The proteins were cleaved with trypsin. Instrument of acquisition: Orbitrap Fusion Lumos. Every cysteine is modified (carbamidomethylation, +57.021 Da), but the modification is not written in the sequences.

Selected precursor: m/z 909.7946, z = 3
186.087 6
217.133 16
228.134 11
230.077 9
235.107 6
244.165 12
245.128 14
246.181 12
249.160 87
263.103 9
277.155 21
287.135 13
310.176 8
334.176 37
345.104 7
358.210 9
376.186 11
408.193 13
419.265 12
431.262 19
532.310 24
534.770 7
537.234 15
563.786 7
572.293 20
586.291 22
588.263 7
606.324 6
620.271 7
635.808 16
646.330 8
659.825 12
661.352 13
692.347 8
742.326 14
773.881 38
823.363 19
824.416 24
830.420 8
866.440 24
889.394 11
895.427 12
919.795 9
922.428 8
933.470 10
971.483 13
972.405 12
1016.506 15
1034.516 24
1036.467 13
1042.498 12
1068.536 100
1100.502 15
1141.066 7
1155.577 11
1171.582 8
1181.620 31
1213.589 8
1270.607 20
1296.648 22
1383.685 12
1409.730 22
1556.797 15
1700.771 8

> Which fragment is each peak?
y(2) (246.18), y(4) (431.26), y(5) (532.31), y(6) (661.35), y(7) (824.42), y(8) (971.48), y(9) (1068.54), y(9)++ (534.77), y(10) (1181.62), y(11) (1296.65), y(12) (1409.73), y(13) (1556.80), y(19)++ (1141.07), b(2) (277.16), b(3) (334.18), b(8) (933.47), b(9) (1034.52), b(10) (1171.58), b(10)++ (586.29), b(11)++ (659.83), b(13)++ (773.88), b(14)++ (830.42), b(9)-H2O (1016.51), a(2) (249.16), internal GQ (186.09), internal PF-CO (217.13), internal QV (228.13), internal PF (245.13), internal TGQ (287.14), internal LPF (358.21), internal FLD (376.19), internal PFY (408.19), internal PFYE (537.23)

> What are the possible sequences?
YIGLKDENTHFLDLPFYETGQVK
Confidence: almost certain, 99%

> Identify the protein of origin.
Glucosamine-6-phosphate deaminase (nagB, A5FB65), residues 499 to 521.